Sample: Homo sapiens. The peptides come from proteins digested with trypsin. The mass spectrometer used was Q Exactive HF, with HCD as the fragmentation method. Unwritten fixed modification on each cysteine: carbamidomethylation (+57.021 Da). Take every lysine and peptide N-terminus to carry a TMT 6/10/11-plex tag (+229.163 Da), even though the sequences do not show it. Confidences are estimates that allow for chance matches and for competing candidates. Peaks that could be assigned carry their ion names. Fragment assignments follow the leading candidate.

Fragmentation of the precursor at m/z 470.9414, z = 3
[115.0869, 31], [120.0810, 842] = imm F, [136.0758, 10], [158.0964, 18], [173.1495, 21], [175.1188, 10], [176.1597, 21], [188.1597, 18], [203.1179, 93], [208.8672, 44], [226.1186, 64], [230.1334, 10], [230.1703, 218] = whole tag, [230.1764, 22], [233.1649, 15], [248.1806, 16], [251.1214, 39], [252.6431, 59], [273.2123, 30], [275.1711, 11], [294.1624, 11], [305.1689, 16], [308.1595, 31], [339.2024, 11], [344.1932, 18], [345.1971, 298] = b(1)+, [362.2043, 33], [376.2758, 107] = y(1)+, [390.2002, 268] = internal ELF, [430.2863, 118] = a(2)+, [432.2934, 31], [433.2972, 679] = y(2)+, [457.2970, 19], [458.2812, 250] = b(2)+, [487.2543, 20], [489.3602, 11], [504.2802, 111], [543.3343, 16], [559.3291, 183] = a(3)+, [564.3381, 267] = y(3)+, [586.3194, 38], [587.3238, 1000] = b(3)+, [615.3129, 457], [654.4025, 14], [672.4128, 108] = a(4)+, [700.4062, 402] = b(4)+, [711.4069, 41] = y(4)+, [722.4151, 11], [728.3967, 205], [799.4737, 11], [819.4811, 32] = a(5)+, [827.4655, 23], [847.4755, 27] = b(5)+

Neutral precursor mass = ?
The neutral mass is 1409.802 Da, from (m/z − 1.00728) × 3.

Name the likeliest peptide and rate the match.
* DIELFMGK: 0.99

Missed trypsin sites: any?
Count: 0.

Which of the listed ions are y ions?
y1, y2, y3 and y4.